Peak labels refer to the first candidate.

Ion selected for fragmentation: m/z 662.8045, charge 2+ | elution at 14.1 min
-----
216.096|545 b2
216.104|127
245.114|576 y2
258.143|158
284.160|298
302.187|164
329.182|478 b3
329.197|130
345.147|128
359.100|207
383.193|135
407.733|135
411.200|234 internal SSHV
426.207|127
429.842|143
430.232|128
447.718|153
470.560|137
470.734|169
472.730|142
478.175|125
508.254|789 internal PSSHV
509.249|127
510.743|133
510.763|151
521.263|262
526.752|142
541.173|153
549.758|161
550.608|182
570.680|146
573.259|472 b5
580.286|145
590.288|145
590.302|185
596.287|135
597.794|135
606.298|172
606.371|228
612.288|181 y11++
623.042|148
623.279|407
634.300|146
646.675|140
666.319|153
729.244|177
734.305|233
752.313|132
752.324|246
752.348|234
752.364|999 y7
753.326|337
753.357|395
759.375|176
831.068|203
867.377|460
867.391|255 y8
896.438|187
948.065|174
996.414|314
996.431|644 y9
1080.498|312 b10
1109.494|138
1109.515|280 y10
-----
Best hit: TNIEDPSSHVPE (very high, 99%)
Modifications: none
Molecular formula: C55H85N15O23
Calculated mass: 1323.5943 Da
Bonds covered: 6 of 11
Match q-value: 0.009
Observed mass: 1323.594 Da
Order taken from the database: P6-V10, P11-E12

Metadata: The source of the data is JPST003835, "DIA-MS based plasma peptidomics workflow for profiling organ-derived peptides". Organism of origin: Mus musculus. Experimental condition: material: plasma; extract: endogenous peptide extract. No protease was used to prepare these peptides. Run on timsTOF HT.